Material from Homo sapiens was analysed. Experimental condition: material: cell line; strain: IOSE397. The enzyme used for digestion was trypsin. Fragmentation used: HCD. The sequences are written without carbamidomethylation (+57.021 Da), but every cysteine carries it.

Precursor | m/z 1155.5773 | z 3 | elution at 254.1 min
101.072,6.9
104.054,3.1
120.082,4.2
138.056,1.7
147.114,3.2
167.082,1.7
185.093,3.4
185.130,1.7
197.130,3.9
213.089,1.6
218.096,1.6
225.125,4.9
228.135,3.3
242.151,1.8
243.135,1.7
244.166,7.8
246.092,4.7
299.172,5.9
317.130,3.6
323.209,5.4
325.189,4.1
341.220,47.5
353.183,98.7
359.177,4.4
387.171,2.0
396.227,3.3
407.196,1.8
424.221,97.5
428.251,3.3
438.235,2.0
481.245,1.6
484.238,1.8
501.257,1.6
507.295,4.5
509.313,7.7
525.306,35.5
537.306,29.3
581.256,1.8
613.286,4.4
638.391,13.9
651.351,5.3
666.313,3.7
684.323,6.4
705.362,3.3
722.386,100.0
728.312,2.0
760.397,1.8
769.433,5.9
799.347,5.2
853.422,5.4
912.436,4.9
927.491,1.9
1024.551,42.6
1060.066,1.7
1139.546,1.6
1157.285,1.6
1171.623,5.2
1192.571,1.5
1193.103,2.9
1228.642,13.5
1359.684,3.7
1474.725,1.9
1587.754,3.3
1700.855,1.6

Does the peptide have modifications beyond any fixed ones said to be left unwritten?
Yes, record cyclisation to pyroglutamate on the N-terminus.

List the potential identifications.
[Gln->pyro-Glu]-QLQAINAMIDPDGTLEALNNMGFPSAMLPSPPK, 99%

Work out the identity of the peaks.
147.114	y1
244.166	y2
341.220	y3
428.251	y4
525.306	y5
638.391	y6
769.433	y7
927.491	y9
1024.551	y10
1171.623	y11
1228.642	y12
1359.684	y13
1700.855	y16
225.125	b2
353.183	b3
424.221	b4
537.306	b5
651.351	b6
722.386	b7
853.422	b8
323.209	y3-H2O
507.295	y5-H2O
407.196	b4-NH3
705.362	b7-NH3
197.130	a2
325.189	a3
396.227	a4
509.313	a5
167.082	internal PS-H2O
185.093	internal PS
185.130	internal AI
213.089	internal DP
218.096	internal NM-CO
228.135	internal IN
242.151	internal LQ
243.135	internal LE
246.092	internal NM
299.172	internal AIN
317.130	internal NAM
387.171	internal PSAM
613.286	internal PDGTLE
101.072	imm Q
104.054	imm M
120.082	imm F

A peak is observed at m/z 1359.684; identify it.
The identity of the m/z 1359.684 peak is y13: the last 13 residues (MGFPSAMLPSPPK), charge 1+.

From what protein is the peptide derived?
Centrosomal protein of 170 kDa (CEP170, Q5SW79), residues 1486 to 1518; the same sequence is also encoded elsewhere (other genes: 1).

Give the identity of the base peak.
m/z 722.386 is identified as b7, representing the first 7 residues (QLQAINA), charge 1+.